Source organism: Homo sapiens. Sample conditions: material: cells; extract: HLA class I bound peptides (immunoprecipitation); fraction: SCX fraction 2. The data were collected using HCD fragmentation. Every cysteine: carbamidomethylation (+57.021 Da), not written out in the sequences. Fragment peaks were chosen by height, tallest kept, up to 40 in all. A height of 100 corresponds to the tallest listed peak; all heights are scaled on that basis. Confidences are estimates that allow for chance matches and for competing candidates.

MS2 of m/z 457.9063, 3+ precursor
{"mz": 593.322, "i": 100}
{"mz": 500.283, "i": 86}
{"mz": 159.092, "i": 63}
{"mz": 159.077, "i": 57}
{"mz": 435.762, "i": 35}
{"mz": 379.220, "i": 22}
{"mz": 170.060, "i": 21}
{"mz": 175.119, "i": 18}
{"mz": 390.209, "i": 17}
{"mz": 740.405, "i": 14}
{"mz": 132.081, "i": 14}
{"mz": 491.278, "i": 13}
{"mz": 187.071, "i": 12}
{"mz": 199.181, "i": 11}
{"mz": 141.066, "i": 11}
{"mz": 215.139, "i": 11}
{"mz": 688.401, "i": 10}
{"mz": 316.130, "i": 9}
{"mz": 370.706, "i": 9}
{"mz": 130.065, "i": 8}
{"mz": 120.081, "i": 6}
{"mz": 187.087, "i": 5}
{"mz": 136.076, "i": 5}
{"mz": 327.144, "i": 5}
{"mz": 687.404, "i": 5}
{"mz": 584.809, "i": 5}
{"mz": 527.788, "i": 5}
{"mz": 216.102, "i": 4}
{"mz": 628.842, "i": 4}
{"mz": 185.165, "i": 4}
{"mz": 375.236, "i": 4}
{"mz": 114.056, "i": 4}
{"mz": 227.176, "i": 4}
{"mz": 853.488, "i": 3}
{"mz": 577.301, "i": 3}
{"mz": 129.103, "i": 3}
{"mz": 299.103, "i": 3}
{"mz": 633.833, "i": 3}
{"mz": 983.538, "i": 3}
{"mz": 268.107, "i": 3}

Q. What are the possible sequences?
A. DAWEIPRESLR (0.99)

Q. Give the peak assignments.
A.
m/z 175.119: y(1) +R
m/z 375.236: y(3) +SL
m/z 379.220: y(6)^2 +PRE
m/z 435.762: y(7)^2 +I
m/z 500.283: y(8)^2 +E
m/z 593.322: y(9)^2 +W
m/z 628.842: y(10)^2 +A
m/z 187.071: b(2) +DA
m/z 740.405: y(6)-17
m/z 370.706: y(6)-17^2
m/z 853.488: y(7)-17
m/z 491.278: y(8)-18^2
m/z 584.809: y(9)-17^2
m/z 159.077: a(2)
m/z 316.130: int. WE
m/z 159.092: imm(W)

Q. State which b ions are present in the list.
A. b2.

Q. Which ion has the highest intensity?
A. Ion: y(9)^2. m/z: 593.322. Corresponds to the last 9 residues (WEIPRESLR), charge 2+.

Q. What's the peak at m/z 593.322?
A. mz=593.322; ion=y(9)^2; description=the last 9 residues (WEIPRESLR), charge 2+